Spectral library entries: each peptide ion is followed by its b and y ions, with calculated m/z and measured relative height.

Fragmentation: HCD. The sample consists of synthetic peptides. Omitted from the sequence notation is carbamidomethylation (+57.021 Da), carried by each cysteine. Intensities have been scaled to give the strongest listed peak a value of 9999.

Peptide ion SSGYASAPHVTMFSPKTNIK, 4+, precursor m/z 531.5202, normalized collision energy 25
147.113   595 "y1"
175.071   4643 "b2"
232.093   595 "b3"
260.197   238 "y2"
350.721   476 "y6++"
394.237   119 "y7++"
395.156   476 "b4"
466.193   238 "b5"
468.255   238 "y12+++"
475.287   119 "y4"
500.606   2024 "y13+++"
524.285   595 "y14+++"
533.292   119 "y9++"
553.296   3095 "y15+++"
576.975   9643 "y16+++"
583.816   476 "y10++"
631.329   3571 "y17+++"
633.350   476 "y11++"
650.336   9999 "y18+++"
679.347   1548 "y19+++"
700.435   595 "y6"
701.879   476 "y12++"
750.406   5478 "y13++"
785.924   1071 "y14++"
787.467   238 "y7"
829.440   3095 "y15++"
864.959   3452 "y16++"
934.536   119 "y8"
1166.624   119 "y10"

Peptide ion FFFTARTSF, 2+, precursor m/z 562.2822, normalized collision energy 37
166.086   2300 "y1"
253.118   300 "y2"
295.144   1300 "b2"
510.267   200 "y4"
581.304   800 "y5"
682.352   3899 "y6"
829.420   9999 "y7"
958.478   800 "b8"
976.489   2300 "y8"

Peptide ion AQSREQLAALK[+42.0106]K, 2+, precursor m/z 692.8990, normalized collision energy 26
147.113   4499 "y1"
200.103   900 "b2"
317.218   8798 "y2"
407.214   300 "b7++"
430.302   3000 "y3"
442.733   1000 "b8++"
443.236   400 "b4"
478.251   1899 "b9++"
501.340   2600 "y4"
534.793   800 "b10++"
572.279   300 "b5"
572.377   1400 "y5"
593.351   600 "y10++"
619.846   2300 "b11++"
700.337   900 "b6"
813.421   1400 "b7"
884.458   3999 "b8"
942.562   200 "y8"
955.496   5097 "b9"
1068.580   9999 "b10"
1238.685   6498 "b11"

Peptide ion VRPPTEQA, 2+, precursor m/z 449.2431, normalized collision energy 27
218.114   1400 "y2"
256.177   7001 "b2"
340.690   2500 "b6++"
404.719   2900 "b7++"
551.330   4499 "b5"
642.309   6801 "y6"
680.373   9999 "b6"
808.431   2199 "b7"

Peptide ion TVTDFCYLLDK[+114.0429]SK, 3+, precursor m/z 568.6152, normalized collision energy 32
147.113   500 "y1"
201.123   3000 "b2"
234.145   1100 "y2"
302.171   200 "b3"
352.701   400 "y5++"
409.243   200 "y6++"
417.198   600 "b4"
476.283   3000 "y3"
564.266   500 "b5"
570.790   500 "y8++"
591.310   6498 "y4"
644.324   200 "y9++"
704.394   9999 "y5"
724.297   900 "b6"
752.361   400 "y11++"
817.478   4499 "y6"
887.360   500 "b7"
980.541   3798 "y7"
1140.572   1700 "y8"
1287.640   500 "y9"

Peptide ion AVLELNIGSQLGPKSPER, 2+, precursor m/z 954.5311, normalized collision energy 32
171.113   2073 "b2"
175.119   1341 "y1"
284.197   2195 "b3"
401.214   2439 "y3"
413.239   2805 "b4"
488.246   2439 "y4"
526.324   975 "b5"
549.799   122 "y10++"
578.309   732 "y11++"
616.341   122 "y5"
634.852   610 "y12++"
640.366   1341 "b6"
691.873   1097 "y13++"
713.394   1830 "y6"
748.415   1463 "y14++"
753.451   975 "b7"
770.416   3901 "y7"
810.472   244 "b8"
812.936   1097 "y15++"
869.478   1708 "y16++"
883.500   1830 "y8"
1011.558   975 "y9"
1025.563   244 "b10"
1098.590   1586 "y10"
1155.612   9999 "y11"
1268.696   2927 "y12"
1382.739   4511 "y13"
1495.823   1830 "y14"
1507.848   366 "b15"
1624.865   975 "y15"
1733.943   244 "b17"
1737.949   366 "y16"

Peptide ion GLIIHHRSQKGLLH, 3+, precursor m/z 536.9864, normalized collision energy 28
156.077   9701 "y1"
171.113   1700 "b2"
269.161   900 "y2"
284.197   4099 "b3"
397.281   500 "b4"
414.254   400 "b7++"
439.266   500 "y4"
469.780   2099 "y8++"
521.799   400 "b9++"
534.340   1600 "b5"
538.310   7402 "y9++"
567.361   300 "y5"
585.846   1300 "b10++"
606.839   9999 "y10++"
663.381   7699 "y11++"
670.899   1899 "b12++"
671.399   1200 "b6"
719.923   5097 "y12++"
727.441   8598 "b13++"
782.452   300 "y7"
1075.612   200 "y9"
1170.685   400 "b10"

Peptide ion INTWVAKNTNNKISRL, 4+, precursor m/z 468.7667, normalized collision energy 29
132.102   2195 "y1"
228.134   1463 "b2"
244.663   244 "y4++"
288.203   122 "y2"
365.732   366 "y6++"
375.235   2561 "y3"
422.754   244 "y7++"
453.269   1586 "y12+++"
464.256   488 "b8++"
473.277   488 "y8++"
488.319   4023 "y4"
515.295   3171 "y13+++"
530.299   2439 "y9++"
548.978   6220 "y14+++"
580.988   4023 "b15+++"
586.992   9755 "y15+++"
594.346   3049 "y10++"
614.330   366 "b5"
629.865   9389 "y11++"
679.399   9999 "y12++"
730.457   488 "y6"
772.439   5244 "y13++"
1059.591   610 "y9"

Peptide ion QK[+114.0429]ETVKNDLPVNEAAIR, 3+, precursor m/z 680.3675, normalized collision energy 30
175.119   500 "y1"
288.203   100 "y2"
359.240   300 "y3"
371.204   100 "b2"
430.277   800 "y4"
435.246   2500 "y8++"
491.788   200 "y9++"
500.246   200 "b3"
529.267   600 "b8++"
559.320   900 "y5"
585.809   300 "b9++"
670.370   200 "y12++"
673.363   3401 "y6"
700.362   400 "b5"
719.904   100 "y13++"
770.428   200 "y14++"
772.431   1800 "y7"
828.457   100 "b6"
834.949   300 "y15++"
869.484   9999 "y8"
982.568   600 "y9"
1057.527   200 "b8"
1097.595   400 "y10"
1170.611   300 "b9"
1211.638   400 "y11"

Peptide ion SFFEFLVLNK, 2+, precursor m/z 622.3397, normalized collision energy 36
147.113   1800 "y1"
235.108   7900 "b2"
261.156   9999 "y2"
374.240   7997 "y3"
382.176   1500 "b3"
473.308   5400 "y4"
511.219   700 "b4"
586.392   3200 "y5"
658.287   300 "b5"
733.461   5800 "y6"
862.503   3401 "y7"
1009.572   3300 "y8"

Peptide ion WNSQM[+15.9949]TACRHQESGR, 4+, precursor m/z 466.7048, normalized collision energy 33
175.119   851 "y1"
232.140   532 "y2"
301.130   638 "b2"
319.172   2234 "y3"
343.826   213 "y8+++"
357.170   425 "y6++"
367.505   638 "y9+++"
388.162   958 "b3"
401.188   319 "y10+++"
435.220   1277 "y7++"
448.215   2340 "y4"
450.200   851 "y11+++"
492.886   638 "y12+++"
515.236   7978 "y8++"
515.882   745 "b12+++"
516.220   1489 "b4"
521.897   2021 "y13+++"
550.754   9252 "y9++"
559.911   1170 "y14+++"
576.274   1595 "y5"
601.278   9999 "y10++"
674.796   4043 "y11++"
713.333   1064 "y6"
738.825   851 "y12++"
773.320   319 "b12++"
782.341   425 "y13++"

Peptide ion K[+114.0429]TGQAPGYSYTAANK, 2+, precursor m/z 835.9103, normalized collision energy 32
147.113   400 "y1"
261.156   1600 "y2"
332.193   900 "y3"
344.193   1300 "b2"
401.214   300 "b3"
403.230   1000 "y4"
504.278   1500 "y5"
529.273   1000 "b4"
584.275   200 "b10++"
600.310   2800 "b5"
667.341   800 "y6"
754.373   1600 "y7"
917.448   900 "b8"
974.458   1000 "y9"
1004.480   200 "b9"
1071.510   9999 "y10"
1142.548   3200 "y11"
1167.543   300 "b10"
1268.591   200 "b11"
1270.606   400 "y12"
1327.628   2500 "y13"
1410.665   200 "b13"
1428.675   800 "y14"

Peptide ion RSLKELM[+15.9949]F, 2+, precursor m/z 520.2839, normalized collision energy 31
166.086   3156 "y1"
313.122   5790 "y2"
357.224   3156 "b3"
364.227   3156 "b6++"
426.206   1053 "y3"
437.744   4211 "b7++"
485.319   4736 "b4"
614.362   9999 "b5"
727.446   9999 "b6"